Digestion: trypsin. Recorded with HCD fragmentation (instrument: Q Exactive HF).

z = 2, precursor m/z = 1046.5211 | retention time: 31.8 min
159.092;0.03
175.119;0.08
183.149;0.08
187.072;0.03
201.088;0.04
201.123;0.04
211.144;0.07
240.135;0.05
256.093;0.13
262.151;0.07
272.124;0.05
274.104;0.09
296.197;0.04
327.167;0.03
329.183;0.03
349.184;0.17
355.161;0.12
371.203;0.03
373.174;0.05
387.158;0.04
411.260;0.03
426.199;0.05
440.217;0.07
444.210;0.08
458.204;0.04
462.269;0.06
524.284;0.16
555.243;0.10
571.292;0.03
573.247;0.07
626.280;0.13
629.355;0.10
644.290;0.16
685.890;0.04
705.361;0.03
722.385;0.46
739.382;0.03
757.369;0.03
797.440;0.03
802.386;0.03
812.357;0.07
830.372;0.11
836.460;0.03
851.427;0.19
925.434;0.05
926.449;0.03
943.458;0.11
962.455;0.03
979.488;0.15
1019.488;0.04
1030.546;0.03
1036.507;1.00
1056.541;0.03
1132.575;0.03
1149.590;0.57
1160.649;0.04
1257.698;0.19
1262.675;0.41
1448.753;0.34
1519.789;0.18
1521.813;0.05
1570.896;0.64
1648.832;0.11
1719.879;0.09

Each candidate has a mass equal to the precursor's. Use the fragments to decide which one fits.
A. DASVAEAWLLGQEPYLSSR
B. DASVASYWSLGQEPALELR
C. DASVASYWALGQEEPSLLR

Answer: A
A count of matched b and y ions gives 23 for A, 7 for B and 7 for C.

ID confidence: very high, 99%
Peak assignments:
| m/z | ion |
|---|---|
| 175.119 | y1 |
| 262.151 | y2 |
| 349.184 | y3 |
| 462.269 | y4 |
| 722.385 | y6 |
| 851.427 | y7 |
| 979.488 | y8 |
| 1036.507 | y9 |
| 1149.590 | y10 |
| 1262.675 | y11 |
| 1448.753 | y12 |
| 1519.789 | y13 |
| 1648.832 | y14 |
| 1719.879 | y15 |
| 187.072 | b2 |
| 274.104 | b3 |
| 373.174 | b4 |
| 444.210 | b5 |
| 573.247 | b6 |
| 644.290 | b7 |
| 830.372 | b8 |
| 943.458 | b9 |
| 1056.541 | b10 |
| 705.361 | y6-NH3 |
| 962.455 | y8-NH3 |
| 1019.488 | y9-NH3 |
| 1132.575 | y10-NH3 |
| 256.093 | b3-H2O |
| 355.161 | b4-H2O |
| 426.199 | b5-H2O |
| 555.243 | b6-H2O |
| 626.280 | b7-H2O |
| 812.357 | b8-H2O |
| 925.434 | b9-H2O |
| 201.088 | internal AE |
| 201.123 | internal LS |
| 272.124 | internal AEA |
| 329.183 | internal ASVA |
| 458.204 | internal AEAW |
| 159.092 | imm. W |